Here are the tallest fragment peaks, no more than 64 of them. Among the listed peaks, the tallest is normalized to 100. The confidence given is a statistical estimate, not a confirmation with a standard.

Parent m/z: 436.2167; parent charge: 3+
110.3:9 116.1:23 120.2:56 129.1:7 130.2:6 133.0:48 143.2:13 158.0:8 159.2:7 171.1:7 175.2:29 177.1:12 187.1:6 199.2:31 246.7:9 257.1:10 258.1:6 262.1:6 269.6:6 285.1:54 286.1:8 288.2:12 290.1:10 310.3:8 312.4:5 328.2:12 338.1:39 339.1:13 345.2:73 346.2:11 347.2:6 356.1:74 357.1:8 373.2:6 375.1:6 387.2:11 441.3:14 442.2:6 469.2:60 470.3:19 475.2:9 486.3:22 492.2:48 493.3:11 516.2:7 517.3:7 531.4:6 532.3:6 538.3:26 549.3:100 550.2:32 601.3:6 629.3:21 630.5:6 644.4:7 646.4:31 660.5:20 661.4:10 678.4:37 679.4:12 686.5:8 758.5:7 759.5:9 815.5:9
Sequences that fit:
#1 HFALC[Carbamidomethyl]EGFGIR [0.99]
Mods: carbamidomethylation on C5; Explained intensity: 61%; Bonds covered: 9 of 10; Order taken from the database: H1-F2
Interpreted peaks:
y5 549.3
b3 356.1
y3 345.2
b4 469.2
Imm-F 120.2
b2 285.1
y4 492.2
b3-H2O 338.1
y6 678.4
y5 M+1 550.2
y1 175.2
b5 629.3
b4 M+1 470.3
b2++ 143.2
y3-NH3 or a3 328.2
y2 288.2
y6 M+1 679.4
y4 M+1 493.3
a2 257.1
y4++ 246.7
b3 M+1 357.1
y5-NH3 532.3
b5 M+1 630.5

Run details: Taxonomy: Methylorubrum extorquens PA1. Recorded for this sample: strain: PA1; material: bacterial cells. Proteins were cut into peptides with trypsin. MS/MS on Orbitrap Fusion, fragmentation by HCD. Expect fragment mass errors of up to 0.5 m/z.